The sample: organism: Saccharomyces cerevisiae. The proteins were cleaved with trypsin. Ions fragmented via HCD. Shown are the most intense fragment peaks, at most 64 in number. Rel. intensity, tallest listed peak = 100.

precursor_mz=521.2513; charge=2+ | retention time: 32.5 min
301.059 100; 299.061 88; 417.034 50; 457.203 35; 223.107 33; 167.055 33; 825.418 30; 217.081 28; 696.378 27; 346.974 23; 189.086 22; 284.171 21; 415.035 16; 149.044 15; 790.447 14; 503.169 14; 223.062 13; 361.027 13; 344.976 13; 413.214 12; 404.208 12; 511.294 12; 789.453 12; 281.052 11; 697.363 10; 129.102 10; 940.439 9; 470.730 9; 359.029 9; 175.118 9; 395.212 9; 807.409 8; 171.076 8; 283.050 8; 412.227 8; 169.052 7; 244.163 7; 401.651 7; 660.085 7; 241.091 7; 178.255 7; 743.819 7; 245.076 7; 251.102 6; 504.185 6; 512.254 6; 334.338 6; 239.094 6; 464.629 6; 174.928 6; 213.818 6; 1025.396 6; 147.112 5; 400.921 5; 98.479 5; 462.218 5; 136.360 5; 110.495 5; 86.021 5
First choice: TDEGQVQHK, confident
Formula: C42H68N14O17
Intensity explained: 25%
Observed mass: 1040.488 Da
Residues the ladder does not order: G4-Q5
Explained peaks: 147.11 y1; 284.17 y2; 412.23 y3; 511.29 y4; 696.38 y6; 825.42 y7; 413.21 y7 2+; 940.44 y8; 470.73 y8 2+; 217.08 b2; 129.10 y1-H2O; 807.41 y7-H2O; 404.21 y7-H2O 2+; 462.22 y8-NH3 2+; 189.09 a2; 512.25 prec-H2O 2+